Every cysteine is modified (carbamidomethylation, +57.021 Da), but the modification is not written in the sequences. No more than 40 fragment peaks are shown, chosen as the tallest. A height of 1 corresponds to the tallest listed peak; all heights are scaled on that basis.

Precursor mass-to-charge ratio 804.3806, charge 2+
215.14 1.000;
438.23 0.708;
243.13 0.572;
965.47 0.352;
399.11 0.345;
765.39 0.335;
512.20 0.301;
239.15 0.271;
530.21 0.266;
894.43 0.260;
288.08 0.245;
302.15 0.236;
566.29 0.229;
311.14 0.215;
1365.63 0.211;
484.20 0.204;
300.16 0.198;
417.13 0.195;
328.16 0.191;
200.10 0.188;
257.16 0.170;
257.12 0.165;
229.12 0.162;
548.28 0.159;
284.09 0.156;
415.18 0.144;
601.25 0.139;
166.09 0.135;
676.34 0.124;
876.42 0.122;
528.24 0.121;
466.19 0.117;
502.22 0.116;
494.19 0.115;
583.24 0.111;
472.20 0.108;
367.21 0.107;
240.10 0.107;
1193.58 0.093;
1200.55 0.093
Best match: LEGDDLAEAQQKGSF
Certainty: 99%
Other contenders: nothing close
Elemental formula: C68H106N18O27
Error: -0.5 ppm
Explained intensity: 73%
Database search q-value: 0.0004
Source protein: Putative H/ACA ribonucleoprotein complex subunit 4 (dkc-1, O17919)
Position in protein: 10-24
Protein's organism: Caenorhabditis elegans
Precursor neutral mass: 1606.747 Da
Residues whose order the peaks leave open: L1-E2, A9-Q10, K12-S14
Fragment assignments: a2 = 215.14 | y4 = 438.23 | b2 = 243.13 | y9 = 965.47 | y7 = 765.39 | b5-H2O = 512.20 | b5 = 530.21 | y8 = 894.43 | int(GDD) = 288.08 | y5 = 566.29 | y13 = 1365.63 | b3 = 300.16 | int(EGDD) = 417.13 | int(AQQ) = 328.16 | int(AQ) = 200.10 | int(QK) = 257.16 | int(QQ) = 257.12 | int(DL) = 229.12 | y5-H2O = 548.28 | b4 = 415.18 | y1 = 166.09 | y6-H2O = 676.34 | y8-H2O = 876.42 | a5 = 502.22 | y11 = 1193.58

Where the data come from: Sample: Caenorhabditis elegans. Digestion: chymotrypsin.